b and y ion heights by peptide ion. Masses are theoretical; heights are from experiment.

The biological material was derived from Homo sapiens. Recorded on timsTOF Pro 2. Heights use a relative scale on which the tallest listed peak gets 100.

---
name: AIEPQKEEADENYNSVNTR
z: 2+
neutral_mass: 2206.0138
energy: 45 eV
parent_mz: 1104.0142
m_z: [314.171, 390.210, 576.310, 925.463, 1096.502, 1111.527, 1211.529, 1282.566]
ab: [53, 23, 77, 93, 100, 56, 23, 47]
ion: ["b_3", "y_3", "y_5", "b_8", "y_9", "b_10", "y_10", "y_11"]

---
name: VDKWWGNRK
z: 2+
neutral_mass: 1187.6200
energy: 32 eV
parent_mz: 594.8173
m_z: [303.214, 343.198, 417.257, 474.278, 529.277, 660.358, 715.356, 846.437, 974.532, 1089.559]
ab: [6, 42, 30, 69, 40, 100, 10, 36, 36, 12]
ion: ["y_2", "b_3", "y_3", "y_4", "b_4", "y_5", "b_5", "y_6", "y_7", "y_8"]

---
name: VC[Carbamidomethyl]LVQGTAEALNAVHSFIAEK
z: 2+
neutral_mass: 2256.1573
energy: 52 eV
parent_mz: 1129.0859
m_z: [347.193, 373.190, 472.259, 600.317, 657.339, 694.377, 831.436, 930.504, 1001.541, 1029.503, 1115.584, 1228.668, 1299.706, 1499.785, 1563.795, 1600.833, 1657.854]
ab: [73, 92, 100, 15, 38, 80, 48, 50, 15, 59, 67, 15, 15, 17, 18, 15, 17]
ion: ["y_3", "b_3", "b_4", "b_5", "b_6", "y_6", "y_7", "y_8", "y_9", "b_10", "y_10", "y_11", "y_12", "y_14", "b_15", "y_15", "y_16"]

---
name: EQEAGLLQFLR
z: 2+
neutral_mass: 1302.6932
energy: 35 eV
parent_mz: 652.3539
m_z: [258.108, 288.203, 387.151, 435.271, 458.188, 563.330, 628.294, 676.414, 789.498, 846.520, 917.557, 1046.599]
ab: [44, 11, 11, 21, 21, 23, 10, 100, 50, 61, 53, 28]
ion: ["b_2", "y_2", "b_3", "y_3", "b_4", "y_4", "b_6", "y_5", "y_6", "y_7", "y_8", "y_9"]

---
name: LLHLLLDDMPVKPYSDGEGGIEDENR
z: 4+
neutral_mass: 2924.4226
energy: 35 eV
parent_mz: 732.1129
m_z: [289.162, 364.234, 418.204, 467.274, 477.318, 532.794, 533.231, 581.320, 590.402, 662.274, 703.487, 775.358, 818.513, 832.380, 889.401, 933.540, 954.500, 1064.581, 1075.465, 1076.043, 1111.979, 1161.634, 1254.620, 1260.702, 1537.640]
ab: [45, 33, 66, 57, 40, 38, 23, 40, 48, 100, 51, 23, 21, 71, 47, 36, 65, 12, 12, 59, 74, 20, 12, 53, 11]
ion: ["y_2", "b_3", "y_3", "b_8++", "b_4", "b_9++", "y_4", "b_10++", "b_5", "y_5", "b_6", "y_6", "b_7", "y_7", "y_8", "b_8", "b_17++", "b_9", "y_10", "b_20++", "y_20++", "b_10", "b_23++", "b_11", "y_14"]

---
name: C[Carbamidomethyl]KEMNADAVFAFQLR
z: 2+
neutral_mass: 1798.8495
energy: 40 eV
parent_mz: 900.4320
m_z: [418.175, 634.367, 781.436, 880.504, 951.541, 1066.568, 1137.605]
ab: [100, 31, 17, 55, 29, 35, 63]
ion: ["b_3", "y_5", "y_6", "y_7", "y_8", "y_9", "y_10"]

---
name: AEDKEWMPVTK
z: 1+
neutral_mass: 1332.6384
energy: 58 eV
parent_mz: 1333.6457
m_z: [248.160, 444.282, 573.251, 575.322, 759.331, 761.401, 890.371, 890.444, 1086.492, 1133.566, 1187.540]
ab: [100, 19, 39, 16, 27, 65, 58, 25, 47, 27, 26]
ion: ["y_2", "y_4", "b_5", "y_5", "b_6", "y_6", "b_7", "y_7", "b_9", "y_9", "b_10"]

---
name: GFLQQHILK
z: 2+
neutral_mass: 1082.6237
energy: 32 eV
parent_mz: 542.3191
m_z: [510.340, 574.298, 638.398, 711.357, 766.457, 879.541, 937.525]
ab: [100, 27, 78, 60, 86, 39, 52]
ion: ["y_4", "b_5", "y_5", "b_6", "y_6", "y_7", "b_8"]

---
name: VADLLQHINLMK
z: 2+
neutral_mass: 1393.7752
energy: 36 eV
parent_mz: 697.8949
m_z: [278.153, 286.140, 391.237, 399.224, 505.280, 512.308, 618.364, 755.423, 777.425, 883.482, 890.509, 996.566, 1004.552, 1109.650, 1117.636, 1295.714]
ab: [100, 92, 57, 61, 56, 14, 30, 32, 30, 48, 32, 70, 31, 13, 86, 32]
ion: ["y_2", "b_3", "y_3", "b_4", "y_4", "b_5", "y_5", "y_6", "b_7", "y_7", "b_8", "y_8", "b_9", "y_9", "b_10", "y_11"]

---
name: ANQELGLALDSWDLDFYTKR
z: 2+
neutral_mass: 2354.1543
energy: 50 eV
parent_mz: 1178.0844
m_z: [404.262, 443.188, 556.273, 567.325, 613.294, 714.393, 726.378, 797.415, 910.499, 942.504, 1025.526, 1057.531, 1243.611, 1330.643, 1445.670, 1558.754, 1629.791]
ab: [35, 32, 12, 35, 10, 39, 25, 100, 51, 10, 26, 30, 10, 21, 11, 11, 79]
ion: ["y_3", "b_4", "b_5", "y_4", "b_6", "y_5", "b_7", "b_8", "b_9", "y_7", "b_10", "y_8", "y_9", "y_10", "y_11", "y_12", "y_13"]

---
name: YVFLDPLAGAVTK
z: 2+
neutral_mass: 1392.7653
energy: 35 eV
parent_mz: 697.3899
m_z: [263.139, 347.229, 523.292, 546.325, 659.409, 756.461, 848.455, 871.488, 984.572, 1131.641]
ab: [52, 38, 100, 80, 31, 48, 86, 63, 75, 51]
ion: ["b_2", "y_3", "b_4", "y_6", "y_7", "y_8", "b_7", "y_9", "y_10", "y_11"]